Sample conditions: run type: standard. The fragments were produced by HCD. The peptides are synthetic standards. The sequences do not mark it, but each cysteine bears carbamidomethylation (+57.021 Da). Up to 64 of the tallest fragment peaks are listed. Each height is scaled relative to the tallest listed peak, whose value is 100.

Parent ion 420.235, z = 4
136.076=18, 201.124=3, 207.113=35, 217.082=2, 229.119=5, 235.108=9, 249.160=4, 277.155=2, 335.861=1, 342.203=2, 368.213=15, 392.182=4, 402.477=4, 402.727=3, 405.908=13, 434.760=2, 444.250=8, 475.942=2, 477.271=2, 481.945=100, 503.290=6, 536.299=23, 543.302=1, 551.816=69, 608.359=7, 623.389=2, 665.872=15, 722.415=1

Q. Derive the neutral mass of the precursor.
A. A neutral mass of 1676.911 Da follows from (m/z − 1.00728) × 4.

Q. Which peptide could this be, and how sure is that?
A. AYLDIPHRPQQAIR (99%)

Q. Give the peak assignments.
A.
434.760 → y7^2
503.290 → y8^2 +H
335.861 → y8^3
551.816 → y9^2 +P
368.213 → y9^3
608.359 → y10^2 +I
405.908 → y10^3
665.872 → y11^2 +D
444.250 → y11^3
722.415 → y12^2 +L
481.945 → y12^3
536.299 → y13^3 +Y
402.477 → y13^4
235.108 → b2 +AY
543.302 → y9-NH3^2
207.113 → a2
201.124 → int(LD-CO)
229.119 → int(LD)
249.160 → int(YL-CO)
277.155 → int(YL)
342.203 → int(LDI)
392.182 → int(YLD)
136.076 → immonium Y
402.727 → y13^4 isotope